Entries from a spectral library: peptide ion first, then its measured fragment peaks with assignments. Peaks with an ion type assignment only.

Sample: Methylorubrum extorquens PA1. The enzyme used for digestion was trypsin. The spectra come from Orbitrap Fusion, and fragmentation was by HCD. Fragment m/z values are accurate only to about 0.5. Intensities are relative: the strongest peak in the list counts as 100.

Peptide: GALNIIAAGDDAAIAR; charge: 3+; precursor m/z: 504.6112
129.1(28) b2 | 157.2(17) y1-18 | 175.1(33) y1 | 228.1(27) y2-18 | 246.1(18) y2 |
341.3(13) y3-18 | 359.1(48) y3 | 430.3(100) y4 | 431.3(15) y4 M+1 | 469.2(24) b5 |
501.4(40) y5 | 616.4(26) y6 | 788.5(39) y8 | 859.5(27) y9 | 930.5(26) y10
Estimated confidence: high, 99%

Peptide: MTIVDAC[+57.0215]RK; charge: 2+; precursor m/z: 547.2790
129.2(20) y1-18 | 205.1(41) a2 | 215.1(57) b2-18 | 233.2(42) b2 | 346.1(12) b3 |
374.7(18) y6(2+) | 431.3(84) y7(2+) | 463.3(14) y3 | 481.8(24) y8(2+) | 534.3(30) y4 |
538.5(12) precursor-18(2+) | 649.4(100) y5 | 748.4(71) y6 | 749.3(27) y6 M+1 | 861.7(64) y7 |
862.7(10) y7 M+1 | 962.6(13) y8
Estimated confidence: high, 99%